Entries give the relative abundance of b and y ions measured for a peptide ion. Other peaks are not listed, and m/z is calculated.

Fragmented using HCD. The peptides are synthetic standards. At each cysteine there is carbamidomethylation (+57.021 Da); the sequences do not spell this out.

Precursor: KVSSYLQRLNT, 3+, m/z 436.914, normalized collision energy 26
120.066,969 y1
228.171,43 b2
234.108,47 y2
315.203,61 b3
316.180,44 y5²⁺
372.722,58 y6²⁺
402.235,232 b4
481.775,252 b8²⁺
503.294,191 y4
538.317,224 b9²⁺
565.298,999 b5
595.338,392 b10²⁺
631.352,827 y5
678.382,80 b6
744.436,197 y6

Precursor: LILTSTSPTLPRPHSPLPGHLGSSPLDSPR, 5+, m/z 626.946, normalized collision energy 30
175.119,32 y1
227.175,758 b2
272.172,47 y2
340.259,75 b3
342.687,49 y6²⁺
359.204,303 y3
441.307,47 b4
474.231,147 y4
514.772,36 y10²⁺
583.302,121 y11²⁺
660.339,546 y13²⁺
684.367,196 y6
702.040,370 y20³⁺
739.734,74 y21³⁺
765.407,165 y15²⁺
771.400,81 y7
773.417,186 y22³⁺
805.768,999 y23³⁺
808.923,58 y16²⁺
834.779,302 y24³⁺
858.432,104 y8
868.461,186 y25³⁺
897.472,346 y26³⁺
915.453,461 y9
931.154,152 y27³⁺
1028.537,165 y10
1052.556,77 y20²⁺

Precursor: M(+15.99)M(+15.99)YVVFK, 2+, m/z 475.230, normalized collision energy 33
147.113,739 y1
294.181,999 y2
295.078,374 b2
393.250,488 y3
401.712,132 y6²⁺
458.141,232 b3
492.318,350 y4
557.210,329 b4
655.381,589 y5
656.278,60 b5
802.417,112 y6

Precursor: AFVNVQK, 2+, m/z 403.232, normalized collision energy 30
147.113,112 y1
219.113,407 b2
275.171,206 y2
367.713,29 y6²⁺
374.240,179 y3
488.283,420 y4
587.351,999 y5
734.420,160 y6

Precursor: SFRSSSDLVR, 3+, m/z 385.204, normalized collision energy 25
137.597,6 y2²⁺
175.119,313 y1
194.139,109 y3²⁺
196.108,30 b3²⁺
235.108,67 b2
239.624,41 b4²⁺
251.653,28 y4²⁺
274.187,999 y2
283.140,123 b5²⁺
295.169,28 y5²⁺
326.656,14 b6²⁺
384.170,109 b7²⁺
387.271,969 y3
391.209,130 b3
440.712,6 b8²⁺
460.251,982 y8²⁺
478.241,136 b4
502.298,835 y4
533.786,696 y9²⁺
565.273,268 b5
589.330,307 y5
652.305,138 b6
676.362,32 y6
763.394,30 y7
767.332,487 b7
880.416,26 b8

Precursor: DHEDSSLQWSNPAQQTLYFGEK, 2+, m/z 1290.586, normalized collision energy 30
147.113,89 y1
253.093,525 b2
276.155,58 y2
333.177,479 y3
382.136,406 b3
480.245,634 y4
497.163,411 b4
584.195,270 b5
643.309,597 y5
671.227,234 b6
756.393,189 y6
784.311,260 b7
857.440,279 y7
912.369,859 b8
985.499,188 y8
1098.449,381 b9
1113.557,160 y9
1184.595,78 y10
1185.481,154 b10
1281.647,999 y11
1299.524,328 b11
1395.690,259 y12
1467.614,78 b13
1482.722,369 y13
1595.672,73 b14
1668.802,225 y14
1796.860,64 y15

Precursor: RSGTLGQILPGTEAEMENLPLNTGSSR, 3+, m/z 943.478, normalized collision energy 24
175.119,14 y1
262.151,20 y2
349.183,15 y3
350.690,11 b7²⁺
402.210,8 b4
406.204,59 y4
407.233,36 b8²⁺
416.220,113 y8²⁺
463.775,16 b9²⁺
472.762,25 y9²⁺
507.252,49 y5
512.301,10 b10²⁺
515.294,15 b5
572.315,11 b6
594.304,10 y11²⁺
621.295,63 y6
655.857,25 b13²⁺
659.825,14 y12²⁺
691.375,44 b14²⁺
700.374,62 b7
734.379,28 y7
755.897,112 b15²⁺
813.458,161 b8
821.417,71 b16²⁺
831.432,999 y8
885.938,108 b17²⁺
926.542,575 b9
942.960,196 b18²⁺
951.947,154 y18²⁺
999.502,394 b19²⁺
1008.489,37 y19²⁺
1048.028,14 b20²⁺
1058.559,138 y10
1104.570,14 b21²⁺
1181.664,27 b12
1187.601,81 y11
1310.706,27 b13
1318.642,43 y12
1381.743,22 b14
1447.685,20 y13
1510.786,38 b15
1770.869,11 b17

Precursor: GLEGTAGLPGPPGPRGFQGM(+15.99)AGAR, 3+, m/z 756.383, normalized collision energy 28
171.113,83 b2
175.119,11 y1
300.155,26 b3
357.177,16 b4
458.225,23 b5
529.262,28 b6
586.283,26 b7
610.801,3 y12²⁺
659.328,9 y13²⁺
699.367,49 b8
707.854,32 y14²⁺
736.365,40 y15²⁺
784.891,999 y16²⁺
841.433,65 y17²⁺
869.944,365 y18²⁺
873.950,57 b19²⁺
905.462,210 y19²⁺
947.467,5 b20²⁺
955.986,52 y20²⁺
984.497,135 y21²⁺
1049.018,38 y22²⁺

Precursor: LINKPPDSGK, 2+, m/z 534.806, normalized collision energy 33
147.113,45 y1
204.134,30 y2
227.175,149 b2
291.166,140 y3
341.218,59 b3
364.701,11 y7²⁺
406.193,13 y4
421.722,107 y8²⁺
469.313,11 b4
478.264,103 y9²⁺
503.246,69 y5
566.366,8 b5
600.299,999 y6
728.394,127 y7
778.446,36 b7
842.437,461 y8
955.521,61 y9

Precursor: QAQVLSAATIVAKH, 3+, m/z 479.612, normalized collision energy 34
156.077,999 y1
200.103,184 b2
227.642,28 y4²⁺
284.172,145 y2
328.162,86 b3
334.708,74 y6²⁺
355.209,238 y3
370.227,54 y7²⁺
405.745,59 y8²⁺
427.230,109 b4
449.261,118 y9²⁺
454.277,396 y4
505.803,96 y10²⁺
540.314,28 b5
555.338,30 y11²⁺
567.361,175 y5
627.346,27 b6
641.380,16 b13²⁺
668.409,204 y6
698.383,24 b7
739.446,126 y7
769.420,14 b8
810.483,71 y8
897.515,116 y9
1010.599,30 y10

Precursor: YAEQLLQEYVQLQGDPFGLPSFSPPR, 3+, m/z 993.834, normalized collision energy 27
175.119,25 y1
235.108,37 b2
272.172,22 y2
364.150,29 b3
369.224,285 y3
394.208,144 y7²⁺
450.751,11 y8²⁺
456.257,164 y4
492.209,45 b4
601.322,232 y11²⁺
603.325,37 y5
605.293,104 b5
658.835,13 y12²⁺
687.346,16 y13²⁺
690.357,56 y6
718.377,130 b6
751.375,25 y14²⁺
787.410,999 y7
807.917,25 y15²⁺
846.436,80 b7
871.947,17 y16²⁺
900.494,65 y8
957.515,223 y9
975.478,142 b8
1003.013,7 y18²⁺
1104.584,50 y10
1131.563,10 y20²⁺
1138.542,125 b9
1201.636,473 y11
1237.610,117 b10
1316.663,42 y12
1365.668,72 b11
1373.685,171 y13
1478.753,48 b12
1501.743,54 y14
1606.811,22 b13
1614.828,23 y15
1663.833,9 b14
1778.859,25 b15

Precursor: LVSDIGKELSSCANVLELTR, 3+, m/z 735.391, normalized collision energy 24
175.119,51 y1
213.160,431 b2
276.167,70 y2
300.192,50 b3
316.192,10 y5²⁺
365.727,11 y6²⁺
389.251,110 y3
415.219,91 b4
421.735,5 b8²⁺
422.748,18 y7²⁺
458.267,17 y8²⁺
478.277,15 b9²⁺
518.293,244 y4
521.793,23 b10²⁺
528.303,86 b5
538.282,55 y9²⁺
565.309,16 b11²⁺
581.798,43 y10²⁺
585.324,15 b6
625.314,24 y11²⁺
631.377,638 y5
645.324,25 b12²⁺
680.842,57 b13²⁺
713.419,18 b7
730.446,159 y6
737.864,155 b14²⁺
787.398,265 b15²⁺
810.425,34 y14²⁺
838.935,215 y15²⁺
842.462,52 b8
843.940,11 b16²⁺
844.489,290 y7
895.477,107 y16²⁺
908.461,11 b17²⁺
915.526,158 y8
952.991,64 y17²⁺
955.546,84 b9
965.004,11 b18²⁺
996.507,999 y18²⁺
1015.527,10 b19²⁺
1042.578,54 b10
1046.041,61 y19²⁺
1075.556,60 y9
1129.610,40 b11
1162.589,45 y10
1249.620,46 y11
1289.641,18 b12
1360.678,23 b13
1362.705,18 y12
1474.721,14 b14
1491.747,11 y13